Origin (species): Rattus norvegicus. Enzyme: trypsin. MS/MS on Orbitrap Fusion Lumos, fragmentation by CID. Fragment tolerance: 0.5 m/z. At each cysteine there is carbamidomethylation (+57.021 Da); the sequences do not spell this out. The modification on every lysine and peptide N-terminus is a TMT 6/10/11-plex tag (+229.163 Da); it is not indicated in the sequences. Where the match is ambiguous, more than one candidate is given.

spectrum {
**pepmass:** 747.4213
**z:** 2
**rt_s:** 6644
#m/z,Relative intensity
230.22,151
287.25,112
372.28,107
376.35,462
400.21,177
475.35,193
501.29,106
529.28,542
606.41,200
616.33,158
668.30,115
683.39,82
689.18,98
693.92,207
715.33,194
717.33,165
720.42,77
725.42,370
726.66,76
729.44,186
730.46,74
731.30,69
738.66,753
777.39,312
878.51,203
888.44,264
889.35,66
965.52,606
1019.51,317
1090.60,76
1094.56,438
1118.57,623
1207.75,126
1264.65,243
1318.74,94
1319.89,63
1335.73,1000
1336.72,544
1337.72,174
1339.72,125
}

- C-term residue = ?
  It is lysine (K).

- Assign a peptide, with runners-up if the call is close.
  GIESTGNMVK (prob. 99%)

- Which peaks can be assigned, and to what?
  376.35 y1
475.35 y2
606.41 y3
720.42 y4
777.39 y5
878.51 y6
965.52 y7
1094.56 y8
1207.75 y9
287.25 b1
400.21 b2
529.28 b3
616.33 b4
717.33 b5
888.44 b7
1019.51 b8
1118.57 b9
372.28 a2
501.29 a3
1090.60 a9
738.66 parent-H2O²⁺
889.35 b7 13C